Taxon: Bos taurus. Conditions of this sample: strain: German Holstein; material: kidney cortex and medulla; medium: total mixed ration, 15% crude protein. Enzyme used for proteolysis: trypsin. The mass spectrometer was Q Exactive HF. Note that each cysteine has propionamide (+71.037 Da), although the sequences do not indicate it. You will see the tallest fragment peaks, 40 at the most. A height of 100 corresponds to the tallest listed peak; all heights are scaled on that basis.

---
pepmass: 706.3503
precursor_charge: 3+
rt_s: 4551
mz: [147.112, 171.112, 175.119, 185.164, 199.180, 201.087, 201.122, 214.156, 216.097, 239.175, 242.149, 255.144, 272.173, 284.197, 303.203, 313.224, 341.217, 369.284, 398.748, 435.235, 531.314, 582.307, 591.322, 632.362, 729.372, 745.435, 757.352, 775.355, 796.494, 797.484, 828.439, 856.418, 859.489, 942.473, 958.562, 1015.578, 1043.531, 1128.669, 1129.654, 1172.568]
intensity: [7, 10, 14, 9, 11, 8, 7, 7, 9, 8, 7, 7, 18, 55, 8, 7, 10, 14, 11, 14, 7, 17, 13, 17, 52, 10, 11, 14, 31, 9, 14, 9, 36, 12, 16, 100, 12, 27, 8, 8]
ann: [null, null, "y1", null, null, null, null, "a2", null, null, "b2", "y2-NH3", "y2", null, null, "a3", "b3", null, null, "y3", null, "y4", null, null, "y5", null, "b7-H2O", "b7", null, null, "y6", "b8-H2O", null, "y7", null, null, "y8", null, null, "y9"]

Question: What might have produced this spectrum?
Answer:
1. QLVTSMDVAETNVFFYPR: firm
Probable co-eluting peptide: LGLIGVNLTLDGVK, 2+, precursor 706.43. Ions: 147.112: y1 | 171.112: b2 | 284.197: b3 | 303.203: y3 | 531.314: y5 | 632.362: y6 | 859.489: y8 | 1015.578: y10